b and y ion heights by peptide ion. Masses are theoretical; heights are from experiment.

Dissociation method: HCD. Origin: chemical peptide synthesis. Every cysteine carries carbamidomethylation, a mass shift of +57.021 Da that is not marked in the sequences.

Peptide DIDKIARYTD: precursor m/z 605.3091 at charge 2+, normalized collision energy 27
(134.0448 3) = y1
(229.1183 34) = b2
(235.0925 13) = y2
(344.1452 18) = b3
(398.1558 5) = y3
(406.7349 7) = b7 2+
(433.7402 47) = y7 2+
(472.2402 14) = b4
(488.2665 12) = b8 2+
(491.2536 96) = y8 2+
(538.7904 40) = b9 2+
(547.7957 52) = y9 2+
(554.2569 18) = y4
(585.3243 29) = b5
(625.2940 100) = y5
(656.3614 5) = b6
(738.3781 78) = y6
(812.4625 5) = b7
(866.4730 19) = y7
(975.5258 3) = b8
(981.5000 34) = y8

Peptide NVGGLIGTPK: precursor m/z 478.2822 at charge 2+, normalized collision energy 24
(214.1186 30) = b2
(244.1656 4) = y2
(271.1401 2) = b3
(328.1616 1) = b4
(345.2133 1) = y3
(402.2347 4) = y4
(421.2607 4) = y9 2+
(441.2456 1) = b5
(515.3188 5) = y5
(628.4028 2) = y6
(685.4243 8) = y7
(742.4457 100) = y8
(841.5142 1) = y9

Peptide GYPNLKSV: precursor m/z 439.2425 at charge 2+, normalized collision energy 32
(118.0863 7) = y1
(205.1183 8) = y2
(221.0921 9) = b2
(329.2001 100) = y6 2+
(333.2133 23) = y3
(446.2973 16) = y4
(560.3402 25) = y5
(657.3930 42) = y6

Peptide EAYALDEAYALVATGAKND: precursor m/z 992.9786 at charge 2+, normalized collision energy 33
(201.0870 63) = b2
(364.1503 77) = b3
(376.1827 53) = y3
(435.1874 51) = b4
(447.2198 15) = y4
(504.2412 48) = y5
(605.2889 70) = y6
(663.2985 40) = b6
(676.3260 100) = y7
(775.3945 48) = y8
(811.4070 15) = y16 2+
(888.4785 26) = y9
(959.5156 40) = y10
(1122.5790 37) = y11
(1193.6161 37) = y12
(1322.6587 22) = y13
(1437.6857 37) = y14
(1550.7697 16) = y15